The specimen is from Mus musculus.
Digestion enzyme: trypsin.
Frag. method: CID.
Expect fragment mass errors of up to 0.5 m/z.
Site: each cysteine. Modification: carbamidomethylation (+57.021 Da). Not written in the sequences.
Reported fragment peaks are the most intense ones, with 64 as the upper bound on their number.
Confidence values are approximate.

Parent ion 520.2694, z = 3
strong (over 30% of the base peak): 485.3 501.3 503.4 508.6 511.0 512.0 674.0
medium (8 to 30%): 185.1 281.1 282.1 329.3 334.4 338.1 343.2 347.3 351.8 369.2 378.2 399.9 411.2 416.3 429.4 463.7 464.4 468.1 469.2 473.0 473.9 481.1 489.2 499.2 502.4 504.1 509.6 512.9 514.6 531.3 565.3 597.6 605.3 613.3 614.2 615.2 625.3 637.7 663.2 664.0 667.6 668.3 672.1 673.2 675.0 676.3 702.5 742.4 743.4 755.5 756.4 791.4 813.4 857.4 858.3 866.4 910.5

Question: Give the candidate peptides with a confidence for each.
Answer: K[Label:13C(6)]VLGNPSNEEM[Oxidation]NAK[Label:13C(6)]
Match confidence: 0.99
Not ruled out: -

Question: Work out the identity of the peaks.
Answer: {"b_5-NH3": 501.3, "y_4": 485.3, "y_7": 857.4, "y_5": 614.2, "b_7++": 351.8, "b_5-NH3 isotope": 502.4, "p-H2O+++": 514.6, "b_3-H2O": 329.3, "y_6": 743.4, "b_3": 347.3, "b_12++": 668.3, "y_7++": 429.4, "y_8++": 473.0, "b_7": 702.5, "y_7 isotope": 858.3, "y_5 isotope": 615.2, "y_3": 338.1}

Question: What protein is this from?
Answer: Myosin light chain 1/3, skeletal muscle isoform (Myl1, P05977), residues 87 to 100.

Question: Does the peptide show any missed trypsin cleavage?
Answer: No, none.